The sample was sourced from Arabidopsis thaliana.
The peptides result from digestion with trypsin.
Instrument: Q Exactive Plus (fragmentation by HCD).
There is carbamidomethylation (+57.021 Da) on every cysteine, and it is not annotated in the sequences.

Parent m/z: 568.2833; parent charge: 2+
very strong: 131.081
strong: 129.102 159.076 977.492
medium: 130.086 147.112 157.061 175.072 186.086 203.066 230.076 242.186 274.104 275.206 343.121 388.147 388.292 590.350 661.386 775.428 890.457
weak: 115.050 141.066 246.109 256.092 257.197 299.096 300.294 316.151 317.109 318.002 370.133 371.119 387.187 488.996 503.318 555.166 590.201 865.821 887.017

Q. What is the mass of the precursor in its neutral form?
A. From (m/z − 1.00728) × 2 we get 1134.552 Da.

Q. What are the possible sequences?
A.
- SASDNASDLKK | 0.99

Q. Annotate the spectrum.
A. y1-H2O at 129.102, y1-NH3 at 130.086, a2 at 131.081, b2-H2O at 141.066, y1 at 147.112, b2 at 159.076, SD-CO internal at 175.072, NA internal at 186.086, SD internal at 203.066, DN internal at 230.076, LK internal at 242.186, b3 at 246.109, ASD-H2O internal at 256.092, y2-H2O at 257.197, ASD internal at 274.104, y2 at 275.206, SDN-H2O internal at 299.096, SDL internal at 316.151, SDN internal at 317.109, b4-H2O at 343.121, ASDL internal at 387.187, ASDN internal at 388.147, y3 at 388.292, y4 at 503.318, y5 at 590.350, y6 at 661.386, y7 at 775.428, y8 at 890.457, y9 at 977.492

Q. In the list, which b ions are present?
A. b2 and b3.

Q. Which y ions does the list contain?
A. y1, y2, y3, y4, y5, y6, y7, y8 and y9.